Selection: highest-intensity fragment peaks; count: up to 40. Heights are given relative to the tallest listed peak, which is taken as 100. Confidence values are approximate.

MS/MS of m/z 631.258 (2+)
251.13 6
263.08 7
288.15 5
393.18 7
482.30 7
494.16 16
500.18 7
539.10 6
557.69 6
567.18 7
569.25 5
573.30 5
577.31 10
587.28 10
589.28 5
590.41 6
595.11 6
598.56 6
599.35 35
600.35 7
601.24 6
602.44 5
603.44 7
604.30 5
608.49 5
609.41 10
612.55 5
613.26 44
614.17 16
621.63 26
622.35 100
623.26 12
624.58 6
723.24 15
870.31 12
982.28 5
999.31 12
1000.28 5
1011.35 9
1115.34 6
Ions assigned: 393.18 y3 +MDK | 494.16 y4 +T | 723.24 y6 +TQ | 870.31 y7 +M(ox) | 999.31 y8 +E | 500.18 y8 2+ | 557.69 y9 2+ +D | 263.08 b2 +FD | 539.10 b4 +EM(ox) | 1000.28 b8 | 1115.34 b9 +D
Match: FDEM(ox)TQTMDK
Estimated confidence: 0.99
Not ruled out: none close
Modified residues: oxidation on M4
Molecular formula: C51H80N12O21S2
Explained intensity: 21%
Cleavages seen: 8 of 9
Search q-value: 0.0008
Residues whose order the peaks leave open: T5-Q6

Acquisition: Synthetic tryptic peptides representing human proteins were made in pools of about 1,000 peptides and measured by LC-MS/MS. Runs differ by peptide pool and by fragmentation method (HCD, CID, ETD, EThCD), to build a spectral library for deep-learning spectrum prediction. Experimental condition: run type: standard; material: synthetic tryptic peptide pool. For these measurements the instrument was Orbitrap Fusion ETD and fragmentation was done by CID. The fragment scans are low resolution (about ±0.5 m/z). The sample consists of synthetic peptides.